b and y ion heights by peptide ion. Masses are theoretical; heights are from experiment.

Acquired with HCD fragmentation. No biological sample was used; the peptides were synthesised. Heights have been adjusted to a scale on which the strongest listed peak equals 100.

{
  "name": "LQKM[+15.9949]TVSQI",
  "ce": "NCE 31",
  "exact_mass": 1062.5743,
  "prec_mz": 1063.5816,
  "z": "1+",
  "mz_array": [242.150,347.193,370.245,517.280,618.328,694.344,717.396,804.428,822.439,932.487,950.498],
  "intensity_array": [83,14,52,62,44,26,100,35,61,47,19],
  "ann": ["b2","y3","b3","b4","b5","y6","b6","b7","y7","b8","y8"]
}

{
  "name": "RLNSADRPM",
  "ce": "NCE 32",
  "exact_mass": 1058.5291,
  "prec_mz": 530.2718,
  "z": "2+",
  "mz_array": [247.111,270.192,384.235,403.212,407.220,455.746,542.305,589.276,657.331,676.308,790.351,903.435],
  "intensity_array": [78,10,7,65,100,12,16,9,89,10,24,28],
  "ann": ["y2","b2","b3","y3","b7 2+","b8 2+","b5","y5","b6","y6","y7","y8"]
}

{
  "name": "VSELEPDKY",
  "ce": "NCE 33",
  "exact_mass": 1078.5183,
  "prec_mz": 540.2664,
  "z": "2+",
  "mz_array": [182.081,187.108,261.632,310.176,316.150,425.203,429.234,522.256,558.277,651.298,764.383,893.425,980.457],
  "intensity_array": [6,19,1,23,10,8,4,100,1,13,17,18,42],
  "ann": ["y1","b2","y4 2+","y2","b3","y3","b4","y4","b5","y5","y6","y7","y8"]
}

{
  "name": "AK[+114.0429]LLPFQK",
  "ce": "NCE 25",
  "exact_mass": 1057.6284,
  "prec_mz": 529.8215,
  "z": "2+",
  "mz_array": [147.113,275.171,314.182,319.205,422.240,427.266,494.303,519.293,540.350,632.377,637.403,745.461,784.472,912.530],
  "intensity_array": [14,6,31,1,4,24,19,97,45,40,2,100,9,15],
  "ann": ["y1","y2","b2","b5 2+","y3","b3","y7 2+","y4","b4","y5","b5","y6","b6","b7"]
}

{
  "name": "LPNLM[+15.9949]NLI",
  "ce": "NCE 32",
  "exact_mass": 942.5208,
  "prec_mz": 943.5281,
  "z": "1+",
  "mz_array": [211.144,325.187,359.229,438.271,506.264,585.307,699.349,812.433,830.444],
  "intensity_array": [17,100,3,42,6,34,56,22,26],
  "ann": ["b2","b3","y3","b4","y4","b5","b6","b7","y7"]
}